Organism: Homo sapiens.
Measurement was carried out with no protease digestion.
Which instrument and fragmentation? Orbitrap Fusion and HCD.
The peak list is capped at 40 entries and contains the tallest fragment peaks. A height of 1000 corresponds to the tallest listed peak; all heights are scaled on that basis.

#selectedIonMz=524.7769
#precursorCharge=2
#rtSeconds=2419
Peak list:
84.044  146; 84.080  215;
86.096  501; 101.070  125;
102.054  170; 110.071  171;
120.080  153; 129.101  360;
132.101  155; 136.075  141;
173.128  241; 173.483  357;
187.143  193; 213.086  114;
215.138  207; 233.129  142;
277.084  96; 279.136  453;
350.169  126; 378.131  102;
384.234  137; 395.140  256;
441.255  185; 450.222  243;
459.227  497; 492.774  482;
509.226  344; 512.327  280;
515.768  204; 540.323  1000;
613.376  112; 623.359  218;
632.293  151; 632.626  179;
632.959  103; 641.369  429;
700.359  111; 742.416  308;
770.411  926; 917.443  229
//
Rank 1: RQVGVTEM[+15.9949]L, 0.99
Mods: oxidation on M8; Chemical formula: C43H77N13O15S; Monoisotopic mass: 1047.5383 Da; Bonds covered: 6 of 8; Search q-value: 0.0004; Species: Homo sapiens; Measured neutral mass: 1047.539 Da
Labelled peaks:
84.044  imm. E-H2O
86.096  imm. L/I
101.070  imm. Q
102.054  imm. E
132.101  y1
215.138  y2-CH4SO
277.084  int(EM[+15.9949])
279.136  y2
378.131  int(TEM[+15.9949])
384.234  b3
441.255  b4
450.222  b8-H2O++
459.227  b8++
492.774  parent-CH4SO++
509.226  y4
512.327  a5
515.768  parent-H2O++
540.323  b5
613.376  a6
623.359  b6-H2O
641.369  b6
742.416  a7
770.411  b7
917.443  b8